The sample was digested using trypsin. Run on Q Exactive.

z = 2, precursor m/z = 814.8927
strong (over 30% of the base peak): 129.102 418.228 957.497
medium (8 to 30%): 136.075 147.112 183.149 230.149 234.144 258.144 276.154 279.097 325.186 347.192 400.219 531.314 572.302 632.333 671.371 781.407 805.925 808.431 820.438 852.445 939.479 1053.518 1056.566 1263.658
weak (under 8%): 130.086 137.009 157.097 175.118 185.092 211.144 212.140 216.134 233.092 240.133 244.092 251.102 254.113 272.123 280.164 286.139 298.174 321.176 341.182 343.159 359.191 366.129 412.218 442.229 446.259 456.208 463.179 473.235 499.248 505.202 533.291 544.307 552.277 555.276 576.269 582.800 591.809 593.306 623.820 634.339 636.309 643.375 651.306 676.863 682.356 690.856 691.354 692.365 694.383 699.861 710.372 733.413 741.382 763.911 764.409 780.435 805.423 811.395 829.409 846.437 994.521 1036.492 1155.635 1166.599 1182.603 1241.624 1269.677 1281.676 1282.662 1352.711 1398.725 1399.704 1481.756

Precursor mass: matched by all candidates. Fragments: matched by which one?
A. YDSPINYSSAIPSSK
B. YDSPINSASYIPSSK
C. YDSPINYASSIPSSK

Option: B; peptide: YDSPINSASYIPSSK. Series b and y, matched ions: 14 for A, 17 for B and 14 for C.

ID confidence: 99%
Assignments:
y4	418.228
y1-H2O	129.102
y10	1053.518
b2	279.097
Imm-Y	136.075
y1	147.112
y9	939.479
y7	781.407
y12	1263.658
y12(2+)	632.333
y2	234.144
internal-PIN	325.186
y5	531.314
y4-H2O	400.219
y8	852.445
y1-NH3	130.086
y3	321.176
a2	251.102
internal-SPIN	412.218
y11	1166.599
b3	366.129
internal-SPI-H2O	280.164
internal-SPI	298.174
y6	694.383
y12-NH3(2+)	623.820
y10-NH3	1036.492
b4	463.179
internal-PSS-H2O	254.113
internal-PSS	272.123
b5	576.269
y2-H2O	216.134
Looks chimeric with: TKENVVHSVTSVAEK (2+, m/z 814.44): b2 230.149, y2 276.154, y3 347.192, b3 359.191, y4 446.259, b4 473.235, y5 533.291, b5 572.302, y6 634.339, b6 671.371, y7 733.413, b7 808.431, y8 820.438, y9 957.497, y10 1056.566, y11 1155.635, b11 1182.603, y12 1269.677, b12 1281.676, b13 1352.711, y13 1398.725, b14 1481.756